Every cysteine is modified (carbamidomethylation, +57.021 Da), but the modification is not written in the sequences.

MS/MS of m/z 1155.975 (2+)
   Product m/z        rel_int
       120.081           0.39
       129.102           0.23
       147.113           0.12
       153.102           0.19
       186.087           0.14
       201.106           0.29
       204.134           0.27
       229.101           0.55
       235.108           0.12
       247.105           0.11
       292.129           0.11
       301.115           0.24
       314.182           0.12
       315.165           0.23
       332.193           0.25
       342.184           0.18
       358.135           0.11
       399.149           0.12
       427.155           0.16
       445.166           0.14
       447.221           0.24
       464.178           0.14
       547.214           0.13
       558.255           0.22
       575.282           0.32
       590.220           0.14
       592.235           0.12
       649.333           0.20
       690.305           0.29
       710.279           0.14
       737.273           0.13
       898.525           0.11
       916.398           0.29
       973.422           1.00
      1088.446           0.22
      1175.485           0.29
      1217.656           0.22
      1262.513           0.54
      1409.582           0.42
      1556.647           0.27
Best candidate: FSGN[Deamidated]GQYFFSSDGPEDQDQGK
Estimated probability: 95%
Not ruled out: nothing close
Mods: deamidation on N4; Formula: C100H135N25O39; Theoretical neutral mass: 2309.9349 Da; Species: Spodoptera frugiperda; Measured neutral mass: 2309.935 Da; Order not shown by the fragments: F1-S2, N4-G5, P14-E15
Peak annotations: immonium F 120.081; y1-18 129.102; y1 147.113; int GQ 186.087; y2 204.134; b2 235.108; b3 292.129; int N[Deamidated]GQ 301.115; y3-18 314.182; y3-17 315.165; y3 332.193; int GN[Deamidated]GQ 358.135; int DGPE 399.149; y4 447.221; b5 464.178; y5-17 558.255; y5 575.282; b6 592.235; y6 690.305; y8 916.398; y9 973.422; y10 1088.446; y11 1175.485; y12 1262.513; y13 1409.582; y14 1556.647

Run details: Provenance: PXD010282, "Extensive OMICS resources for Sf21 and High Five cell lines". The study's record names Spodoptera frugiperda and Trichoplusia ni. Conditions of this sample: strain: Sf21; material: cells; extract: tryptic peptides, high pH reversed-phase prefractionated; method: MaxQuant Andromeda peak list, HCD FTMS. enzyme=trypsin. Fragment peaks have been charge-reduced to 1+ wherever their charge could be determined.